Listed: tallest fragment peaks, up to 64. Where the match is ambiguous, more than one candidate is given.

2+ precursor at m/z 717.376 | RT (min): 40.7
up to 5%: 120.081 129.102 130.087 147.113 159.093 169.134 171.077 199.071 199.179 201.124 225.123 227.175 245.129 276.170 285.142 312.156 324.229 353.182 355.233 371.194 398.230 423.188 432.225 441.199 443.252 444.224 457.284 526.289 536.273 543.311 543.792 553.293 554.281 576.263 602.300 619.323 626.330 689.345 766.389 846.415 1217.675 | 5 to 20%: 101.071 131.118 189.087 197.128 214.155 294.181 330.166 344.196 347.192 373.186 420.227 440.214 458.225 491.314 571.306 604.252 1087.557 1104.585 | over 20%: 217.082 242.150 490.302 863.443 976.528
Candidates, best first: {"SELQLPFQAC[+57.0215]LK": 0.99}
Modifications: carbamidomethylation on C10
Calculated mass: 1432.7384 Da
Matched intensity: 69%
Cleavages seen: 8 of 11
Source protein: Pre-mRNA-processing-splicing factor 8 (PRPF8, Q6P2Q9)
Measured neutral mass: 1432.737 Da
Residues the ladder does not order: S1-E2, Q8-A9, C10-L11
Interpreted peaks: y1 (147.11), y3 (420.23), y5 (619.32), y6 (766.39), y7 (863.44), y7++ (432.23), y8 (976.53), y9 (1104.59), y10 (1217.68), b2 (217.08), b3 (330.17), b4 (458.23), b5 (571.31), y1-H2O (129.10), y1-NH3 (130.09), y5-NH3 (602.30), y7-NH3 (846.42), y9-NH3 (1087.56), b2-H2O (199.07), b3-H2O (312.16), b4-H2O (440.21), b4-NH3 (441.20), b5-H2O (553.29), b5-NH3 (554.28), a2 (189.09), a5 (543.31), LQ-CO internal (214.16), LQ internal (242.15), PF internal (245.13), ELQ-H2O internal (353.18), LQL internal (355.23), ELQ internal (371.19), PFQ internal (373.19), PFQA internal (444.22), PFQAC[+57.0215] internal (604.25), Q immonium (101.07), F immonium (120.08)

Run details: Material from Homo sapiens was analysed. Recorded for this sample: run type: fraction series; strain: Hep3B; material: cells; health: hepatocellular carcinoma; method: Q Exactive, data-dependent LC-MS/MS; fraction: fraction 12. How were the ions fragmented? By HCD.